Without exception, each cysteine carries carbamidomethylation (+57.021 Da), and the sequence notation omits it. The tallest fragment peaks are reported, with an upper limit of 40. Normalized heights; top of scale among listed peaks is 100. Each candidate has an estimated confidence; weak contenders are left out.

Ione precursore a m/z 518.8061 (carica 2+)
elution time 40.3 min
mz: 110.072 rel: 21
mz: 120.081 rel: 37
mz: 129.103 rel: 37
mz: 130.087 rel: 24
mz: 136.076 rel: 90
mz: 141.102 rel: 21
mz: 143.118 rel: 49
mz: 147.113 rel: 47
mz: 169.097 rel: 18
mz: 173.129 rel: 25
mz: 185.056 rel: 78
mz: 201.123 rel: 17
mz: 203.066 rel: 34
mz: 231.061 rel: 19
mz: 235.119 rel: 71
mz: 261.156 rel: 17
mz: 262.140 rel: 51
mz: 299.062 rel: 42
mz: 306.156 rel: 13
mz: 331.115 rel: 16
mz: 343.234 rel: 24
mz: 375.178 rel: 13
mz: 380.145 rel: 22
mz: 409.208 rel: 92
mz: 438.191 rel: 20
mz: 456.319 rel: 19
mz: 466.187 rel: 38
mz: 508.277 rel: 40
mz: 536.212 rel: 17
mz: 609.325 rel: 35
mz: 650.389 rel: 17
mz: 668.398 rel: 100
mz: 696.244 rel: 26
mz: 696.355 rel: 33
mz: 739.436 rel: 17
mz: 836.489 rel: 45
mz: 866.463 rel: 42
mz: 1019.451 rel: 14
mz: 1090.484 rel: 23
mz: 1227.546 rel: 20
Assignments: 668.40: y6, 147.11: y1, 836.49: y8, 129.10: y1-H2O, 173.13: a2, 130.09: y1-NH3, 343.23: y3, 456.32: y4, 650.39: y6-H2O, 739.44: y7, 201.12: b2
Interpretation: ISPAPDLPVK (99%)
Chemical formula: C48H81N11O14 | Calculated monoisotopic mass: 1035.5964 Da | Error: +1.2 ppm | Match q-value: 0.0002 | Observed mass: 1035.598 Da | Order taken from the database: I1-S2, P5-D6, P8-V9
Apparently also in the isolation window: DDPHACYSTVFDK/3 at m/z 518.89, with 231.06: b2, 262.14: y2, 409.21: y3, 508.28: y4, 536.21: b5, 609.33: y5, 696.24: b6, 696.36: y6, 1019.45: y8, 1090.48: y9, 1227.55: y10

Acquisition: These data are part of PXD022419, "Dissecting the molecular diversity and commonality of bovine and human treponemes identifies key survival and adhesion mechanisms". The peptides come from proteins digested with trypsin. Tandem mass spectra were obtained on Q Exactive.